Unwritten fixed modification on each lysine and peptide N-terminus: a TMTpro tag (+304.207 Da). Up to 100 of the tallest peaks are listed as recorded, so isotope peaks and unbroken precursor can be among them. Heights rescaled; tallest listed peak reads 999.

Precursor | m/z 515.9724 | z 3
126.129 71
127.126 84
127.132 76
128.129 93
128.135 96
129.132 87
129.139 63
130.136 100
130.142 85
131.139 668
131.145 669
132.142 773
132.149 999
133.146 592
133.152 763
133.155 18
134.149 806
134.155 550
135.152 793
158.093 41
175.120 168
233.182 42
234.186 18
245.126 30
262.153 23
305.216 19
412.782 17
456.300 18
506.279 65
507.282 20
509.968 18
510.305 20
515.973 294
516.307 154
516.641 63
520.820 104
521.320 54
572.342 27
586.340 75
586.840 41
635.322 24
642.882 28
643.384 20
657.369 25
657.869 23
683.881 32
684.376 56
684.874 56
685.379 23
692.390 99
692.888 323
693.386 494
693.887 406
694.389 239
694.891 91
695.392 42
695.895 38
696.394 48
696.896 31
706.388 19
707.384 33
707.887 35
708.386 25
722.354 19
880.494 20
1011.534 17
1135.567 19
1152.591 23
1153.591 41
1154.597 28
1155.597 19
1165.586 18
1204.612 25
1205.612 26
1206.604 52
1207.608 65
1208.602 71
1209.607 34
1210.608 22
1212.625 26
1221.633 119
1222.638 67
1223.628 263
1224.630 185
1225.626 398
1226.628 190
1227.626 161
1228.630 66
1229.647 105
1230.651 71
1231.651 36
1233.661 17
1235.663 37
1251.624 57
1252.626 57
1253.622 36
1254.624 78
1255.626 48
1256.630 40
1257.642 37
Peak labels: [(175.120, "y1 +R"), (262.153, "y2 +S"), (506.279, "y4 +ML"), (635.322, "y5 +E"), (722.354, "y6 +S"), (412.782, "b2 2+ +SK"), (456.300, "b3 2+ +S"), (520.820, "b4 2+ +E"), (586.340, "b5 2+ +M"), (642.882, "b6 2+ +L"), (158.093, "y1-NH3"), (245.126, "y2-NH3"), (509.968, "p-H2O 3+"), (515.973, "p 3+"), (305.216, "whole tag"), (126.129, "reporter"), (127.126, "reporter"), (127.132, "reporter"), (128.129, "reporter"), (128.135, "reporter"), (129.132, "reporter"), (129.139, "reporter"), (130.136, "reporter"), (130.142, "reporter"), (131.139, "reporter"), (131.145, "reporter"), (132.142, "reporter"), (132.149, "reporter"), (133.146, "reporter"), (133.152, "reporter"), (133.155, "reporter"), (134.149, "reporter"), (134.155, "reporter"), (135.152, "reporter"), (507.282, "y4 M+1"), (510.305, "p-H2O 3+ M+1"), (516.307, "p 3+ M+1"), (516.641, "p 3+ M+2"), (521.320, "b4 2+ M+1"), (586.840, "b5 2+ M+1"), (643.384, "b6 2+ M+1")]
Interpretation: SKSEMLSR
Conf.: firm
PTMs: only the fixed ones; Molecular formula: C53[13C]14H118N14[15N]4O20S; Precursor mass error: +7.2 ppm; Explained intensity: 64%; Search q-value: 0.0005; Source protein: Immunoglobulin-like domain-containing receptor 2 (Ildr2, B5TVM2); Organism: Mus musculus; Neutral mass: 1544.895 Da; Stretches of unproven order: S1-K2

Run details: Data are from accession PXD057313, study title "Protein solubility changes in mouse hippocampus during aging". The specimen is from Mus musculus. Digested with trypsin. The spectra come from Orbitrap Exploris 480, and fragmentation was by HCD.